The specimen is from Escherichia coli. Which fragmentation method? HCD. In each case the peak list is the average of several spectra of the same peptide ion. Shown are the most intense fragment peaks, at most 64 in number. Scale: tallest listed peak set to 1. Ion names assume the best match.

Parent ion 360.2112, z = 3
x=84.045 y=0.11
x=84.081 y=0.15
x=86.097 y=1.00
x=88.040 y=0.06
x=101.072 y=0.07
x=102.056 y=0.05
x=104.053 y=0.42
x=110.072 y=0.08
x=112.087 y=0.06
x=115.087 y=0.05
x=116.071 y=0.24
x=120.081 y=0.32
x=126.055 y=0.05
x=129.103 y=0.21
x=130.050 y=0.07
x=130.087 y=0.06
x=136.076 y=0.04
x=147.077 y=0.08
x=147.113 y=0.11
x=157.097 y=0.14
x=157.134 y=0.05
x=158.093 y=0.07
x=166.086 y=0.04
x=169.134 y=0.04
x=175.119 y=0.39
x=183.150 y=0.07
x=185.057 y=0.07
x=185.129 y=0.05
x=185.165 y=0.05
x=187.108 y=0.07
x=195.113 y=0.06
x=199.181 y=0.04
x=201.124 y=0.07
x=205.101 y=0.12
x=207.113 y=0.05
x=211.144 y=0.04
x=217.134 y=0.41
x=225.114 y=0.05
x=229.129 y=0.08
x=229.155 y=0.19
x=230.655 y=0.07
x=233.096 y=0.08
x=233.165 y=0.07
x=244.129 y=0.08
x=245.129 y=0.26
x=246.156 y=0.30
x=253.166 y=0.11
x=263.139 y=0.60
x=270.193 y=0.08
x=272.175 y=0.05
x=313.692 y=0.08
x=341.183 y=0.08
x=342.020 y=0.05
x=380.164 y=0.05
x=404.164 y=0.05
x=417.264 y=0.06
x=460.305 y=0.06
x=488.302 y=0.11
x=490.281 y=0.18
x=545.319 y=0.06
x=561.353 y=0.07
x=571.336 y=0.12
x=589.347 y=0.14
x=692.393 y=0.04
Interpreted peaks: 175.119 is y1 | 246.156 is y2 | 490.281 is y4 | 270.193 is b2 | 417.264 is b3 | 488.302 is b4 | 589.347 is b5 | 158.093 is y1-NH3 | 229.129 is y2-NH3 | 253.166 is b2-NH3 | 571.336 is b5-H2O | 460.305 is a4 | 561.353 is a5 | 157.134 is internal LA-CO | 185.129 is internal LA | 205.101 is internal TM-CO | 217.134 is internal ML-CO | 233.096 is internal TM | 245.129 is internal ML | 86.097 is imm. L/I | 104.053 is imm. M | 112.087 is imm. R-NH3 | 120.081 is imm. F
Leading candidate: LRFATMLAR
Certainty: 99%
Chemical formula: C48H83N15O11S | Monoisotopic mass: 1077.6117 Da | Protein match: Tellurite methyltransferase (tehB, P25397) | Protein positions: 187-195